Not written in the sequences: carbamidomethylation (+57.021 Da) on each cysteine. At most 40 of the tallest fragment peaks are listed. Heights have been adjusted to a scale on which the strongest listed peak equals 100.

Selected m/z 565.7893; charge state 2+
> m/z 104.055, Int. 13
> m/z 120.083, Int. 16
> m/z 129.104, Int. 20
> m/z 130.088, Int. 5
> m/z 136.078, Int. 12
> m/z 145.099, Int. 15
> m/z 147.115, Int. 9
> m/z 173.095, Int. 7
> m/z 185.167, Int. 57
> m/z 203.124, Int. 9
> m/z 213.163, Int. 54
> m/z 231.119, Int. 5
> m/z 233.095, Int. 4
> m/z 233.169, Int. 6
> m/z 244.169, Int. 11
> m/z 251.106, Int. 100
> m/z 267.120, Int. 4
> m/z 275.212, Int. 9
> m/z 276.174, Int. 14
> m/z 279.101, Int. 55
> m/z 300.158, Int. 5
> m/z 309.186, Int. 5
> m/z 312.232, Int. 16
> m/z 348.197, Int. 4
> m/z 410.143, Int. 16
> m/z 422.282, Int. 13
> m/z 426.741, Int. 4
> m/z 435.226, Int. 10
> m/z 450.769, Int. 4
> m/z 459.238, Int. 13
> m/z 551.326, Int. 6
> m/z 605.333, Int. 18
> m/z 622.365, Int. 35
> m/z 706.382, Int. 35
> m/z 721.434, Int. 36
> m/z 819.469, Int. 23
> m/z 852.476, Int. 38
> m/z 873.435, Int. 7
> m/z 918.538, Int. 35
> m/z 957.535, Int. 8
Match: DYMVAEFKK - very high, 99%
Elemental formula: C52H79N11O15S
Mass error: +14.4 ppm
Share of listed intensity explained: 58%
Termini: one end was not made by the enzyme
Stretches of unproven order: D1-Y2
Marked peaks: 251.106 = a2, 279.101 = b2, 852.476 = y7, 721.434 = y6, 622.365 = y5, 129.104 = y1-H2O, 605.333 = y5-NH3, 120.083 = immonium F, 410.143 = b3, 276.174 = internal FK, 104.055 = immonium M, 422.282 = y3, 136.078 = immonium Y, 147.115 = y1, 203.124 = internal MV-CO, 275.212 = y2, 551.326 = y4, 231.119 = internal MV, 130.088 = y1-NH3, 300.158 = internal VAE, 426.741 = y7++

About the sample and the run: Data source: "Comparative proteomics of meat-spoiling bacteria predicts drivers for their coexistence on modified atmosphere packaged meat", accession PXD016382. Conditions of this sample: material: bacterial cells; medium: meat simulation medium; time: exponential growth phase. Digested with trypsin. Measured on Q Exactive HF-X (HCD).